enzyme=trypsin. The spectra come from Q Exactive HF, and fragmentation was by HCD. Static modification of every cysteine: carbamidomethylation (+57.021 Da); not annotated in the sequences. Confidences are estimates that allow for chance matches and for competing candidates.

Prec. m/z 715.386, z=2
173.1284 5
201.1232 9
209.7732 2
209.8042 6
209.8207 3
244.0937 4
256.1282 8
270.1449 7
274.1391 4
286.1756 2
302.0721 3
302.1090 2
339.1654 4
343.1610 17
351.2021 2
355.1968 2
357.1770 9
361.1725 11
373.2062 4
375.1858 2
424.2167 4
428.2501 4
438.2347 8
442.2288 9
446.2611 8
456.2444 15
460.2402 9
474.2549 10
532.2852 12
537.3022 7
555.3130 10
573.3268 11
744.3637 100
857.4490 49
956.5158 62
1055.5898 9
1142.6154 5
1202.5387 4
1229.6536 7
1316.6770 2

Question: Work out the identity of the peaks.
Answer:
mz,ion
532.2852,y5
744.3637,y7
857.4490,y8
956.5158,y9
1055.5898,y10
1142.6154,y11
1229.6536,y12
1316.6770,y13
201.1232,b2
375.1858,b4
474.2549,b5
573.3268,b6
270.1449,b3-H2O
357.1770,b4-H2O
456.2444,b5-H2O
555.3130,b6-H2O
173.1284,a2
446.2611,a5
256.1282,int. SSV-H2O
274.1391,int. SSV
286.1756,int. SVV
361.1725,int. SSSV
373.2062,int. SSVV

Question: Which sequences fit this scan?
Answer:
1. ISSSVVLPDNAATR	99%